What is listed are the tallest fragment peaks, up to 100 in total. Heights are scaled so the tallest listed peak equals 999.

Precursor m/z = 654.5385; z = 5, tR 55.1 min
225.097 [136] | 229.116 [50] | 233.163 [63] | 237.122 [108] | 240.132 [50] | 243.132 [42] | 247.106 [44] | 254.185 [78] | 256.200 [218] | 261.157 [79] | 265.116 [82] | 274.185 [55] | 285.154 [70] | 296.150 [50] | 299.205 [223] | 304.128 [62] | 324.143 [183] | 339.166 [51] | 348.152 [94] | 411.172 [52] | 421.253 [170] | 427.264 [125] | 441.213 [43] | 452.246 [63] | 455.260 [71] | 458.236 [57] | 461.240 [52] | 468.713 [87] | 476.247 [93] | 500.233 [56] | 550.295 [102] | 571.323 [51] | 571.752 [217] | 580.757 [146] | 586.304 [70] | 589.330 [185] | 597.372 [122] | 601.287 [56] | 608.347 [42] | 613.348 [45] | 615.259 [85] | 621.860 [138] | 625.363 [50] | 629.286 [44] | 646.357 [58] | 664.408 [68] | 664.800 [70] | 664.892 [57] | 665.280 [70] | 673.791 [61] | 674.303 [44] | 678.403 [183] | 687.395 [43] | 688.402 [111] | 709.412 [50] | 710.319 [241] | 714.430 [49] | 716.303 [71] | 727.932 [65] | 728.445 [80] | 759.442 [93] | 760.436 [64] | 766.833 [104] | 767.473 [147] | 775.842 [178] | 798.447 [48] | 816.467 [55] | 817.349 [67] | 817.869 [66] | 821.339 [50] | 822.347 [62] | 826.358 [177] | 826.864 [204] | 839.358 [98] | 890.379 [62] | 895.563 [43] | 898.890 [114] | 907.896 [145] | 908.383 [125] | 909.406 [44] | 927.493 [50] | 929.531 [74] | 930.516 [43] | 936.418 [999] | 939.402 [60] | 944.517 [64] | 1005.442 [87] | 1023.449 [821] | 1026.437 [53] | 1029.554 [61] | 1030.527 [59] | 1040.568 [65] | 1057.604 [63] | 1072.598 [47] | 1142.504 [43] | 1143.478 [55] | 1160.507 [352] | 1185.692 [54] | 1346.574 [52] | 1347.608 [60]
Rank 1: [+57.0215]-IKQGLGLKFAELVYTGFWHSPEC[+57.0215]EFVR
Certainty: moderate
Competing matches: none close
Neutral mass: 3267.656 Da
What each peak is: 225.097: internal-HS | 237.122: internal-YT-CO | 243.132: internal-EL | 247.106: internal-YT-H2O | 265.116: internal-YT | 274.185: y(2) | 296.150: internal-WH-CO | 299.205: b(2) | 324.143: internal-WH | 348.152: internal-FAE | 411.172: internal-WHS | 421.253: y(3) | 427.264: b(3) | 461.240: internal-FAEL | 468.713: y(7)^2 | 476.247: internal-KFAE | 550.295: y(4) | 571.752: y(9)-H2O^2 | 580.757: y(9)^2 | 597.372: b(5) | 613.348: b(11)-NH3^2 | 621.860: b(11)^2 | 665.280: y(10)-NH3^2 | 673.791: y(10)^2 | 678.403: b(12)^2 | 710.319: y(5) | 727.932: b(13)^2 | 766.833: y(12)-H2O^2 | 767.473: b(7) | 775.842: y(12)^2 | 817.349: y(13)-H2O^2 | 822.347: y(6)-NH3 | 826.358: y(13)^2 | 826.864: y(13)^2 M+1 | 839.358: y(6) | 895.563: b(8) | 898.890: y(14)-H2O^2 | 907.896: y(14)^2 | 936.418: y(7) | 1005.442: y(8)-H2O | 1023.449: y(8) | 1142.504: y(9)-H2O | 1143.478: y(9)-NH3 | 1160.507: y(9) | 1346.574: y(10)

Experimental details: Sample conditions: genotype: wild type. Enzymatic digestion was performed using trypsin. The fragmentation method was HCD.